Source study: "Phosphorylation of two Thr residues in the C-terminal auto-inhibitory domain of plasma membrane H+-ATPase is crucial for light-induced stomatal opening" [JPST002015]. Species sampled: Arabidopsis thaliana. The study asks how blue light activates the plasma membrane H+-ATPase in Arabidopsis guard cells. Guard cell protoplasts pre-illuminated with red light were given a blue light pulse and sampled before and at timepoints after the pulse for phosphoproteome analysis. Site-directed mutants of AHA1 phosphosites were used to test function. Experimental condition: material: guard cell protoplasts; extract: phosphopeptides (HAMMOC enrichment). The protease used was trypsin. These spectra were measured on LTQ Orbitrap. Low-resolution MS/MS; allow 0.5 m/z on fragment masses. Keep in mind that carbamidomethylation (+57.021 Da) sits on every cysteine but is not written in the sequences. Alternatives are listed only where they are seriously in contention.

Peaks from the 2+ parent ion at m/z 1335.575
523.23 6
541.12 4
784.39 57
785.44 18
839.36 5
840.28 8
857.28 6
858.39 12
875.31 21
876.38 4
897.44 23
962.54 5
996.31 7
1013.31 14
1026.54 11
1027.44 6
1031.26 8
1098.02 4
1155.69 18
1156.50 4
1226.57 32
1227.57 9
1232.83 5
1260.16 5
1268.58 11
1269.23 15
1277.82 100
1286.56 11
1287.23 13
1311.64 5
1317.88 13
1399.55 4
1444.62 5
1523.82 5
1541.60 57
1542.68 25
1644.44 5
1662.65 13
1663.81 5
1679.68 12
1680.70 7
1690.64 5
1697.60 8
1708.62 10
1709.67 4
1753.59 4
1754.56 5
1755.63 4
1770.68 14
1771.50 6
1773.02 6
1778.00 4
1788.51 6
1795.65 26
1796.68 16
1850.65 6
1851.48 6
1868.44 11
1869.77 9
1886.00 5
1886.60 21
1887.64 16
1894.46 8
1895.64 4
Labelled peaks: 541.12 y5-NH3; 784.39 y7; 785.44 y7 iso1; 857.28 b9-H2O; 858.39 b9-NH3; 875.31 b9; 876.38 b9 iso1; 897.44 y8; 962.54 b10; 1026.54 y9; 1027.44 y9 iso1; 1031.26 b11-H3PO4; 1155.69 y10 or y21 2+; 1226.57 y11; 1227.57 y11 iso1; 1286.56 parent-H3PO4 2+; 1523.82 y14-H2O; 1541.60 y14; 1542.68 y14 iso1; 1644.44 b16; 1690.64 y15-H2O; 1697.60 y16-H3PO4; 1708.62 y15; 1709.67 y15 iso1; 1788.51 b18-H3PO4; 1795.65 y16; 1869.77 b18-NH3; 1886.00 b19-H3PO4; 1886.60 b18; 1887.64 b18 iso1
Peptide: TSGDETANVSS(+79.97)PSMAEELPEQSVPK (fairly confident, 85%); other (doubtful, 15%)
Matched intensity: 56%
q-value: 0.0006
Residues whose order the peaks leave open: T1-V9, P12-M14, A15-E16, P19-K25